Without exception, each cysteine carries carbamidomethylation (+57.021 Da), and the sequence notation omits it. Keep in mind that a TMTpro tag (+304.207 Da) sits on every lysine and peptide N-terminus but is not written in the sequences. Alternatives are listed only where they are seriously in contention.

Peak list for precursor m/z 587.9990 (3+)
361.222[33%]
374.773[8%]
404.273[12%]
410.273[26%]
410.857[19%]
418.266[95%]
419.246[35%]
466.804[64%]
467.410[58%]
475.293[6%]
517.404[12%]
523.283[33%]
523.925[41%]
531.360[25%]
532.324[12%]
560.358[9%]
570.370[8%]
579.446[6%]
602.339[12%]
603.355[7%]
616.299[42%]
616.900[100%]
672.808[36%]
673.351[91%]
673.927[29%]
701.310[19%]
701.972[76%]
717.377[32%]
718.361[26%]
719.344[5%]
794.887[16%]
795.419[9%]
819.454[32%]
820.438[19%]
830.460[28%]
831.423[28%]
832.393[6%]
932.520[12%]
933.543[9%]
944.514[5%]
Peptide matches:
#1 VTQDAILDALGWR | 0.90
PTMs: only the fixed ones
Molecular formula: C73[13C]7H129N19[15N]2O23
Share of listed intensity explained: 11%
Bonds covered: 5 of 12
What each peak is:
361.222[33%] = unassigned
374.773[8%] = unassigned
404.273[12%] = b1
410.273[26%] = unassigned
410.857[19%] = unassigned
418.266[95%] = unassigned
419.246[35%] = unassigned
466.804[64%] = unassigned
467.410[58%] = unassigned
475.293[6%] = unassigned
517.404[12%] = unassigned
523.283[33%] = unassigned
523.925[41%] = unassigned
531.360[25%] = unassigned
532.324[12%] = unassigned
560.358[9%] = unassigned
570.370[8%] = unassigned
579.446[6%] = unassigned
602.339[12%] = y5
603.355[7%] = unassigned
616.299[42%] = unassigned
616.900[100%] = unassigned
672.808[36%] = unassigned
673.351[91%] = unassigned
673.927[29%] = unassigned
701.310[19%] = unassigned
701.972[76%] = unassigned
717.377[32%] = y6
718.361[26%] = unassigned
719.344[5%] = unassigned
794.887[16%] = unassigned
795.419[9%] = unassigned
819.454[32%] = b5
820.438[19%] = unassigned
830.460[28%] = y7
831.423[28%] = unassigned
832.393[6%] = unassigned
932.520[12%] = b6
933.543[9%] = unassigned
944.514[5%] = unassigned

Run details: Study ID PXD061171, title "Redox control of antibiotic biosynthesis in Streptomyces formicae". Taxon: Streptomyces formicae. Experimental condition: material: whole-cell biomass; medium: SFM agar; time: 5 days growth. Protease used: trypsin. Recorded with CID fragmentation (instrument: Orbitrap Eclipse).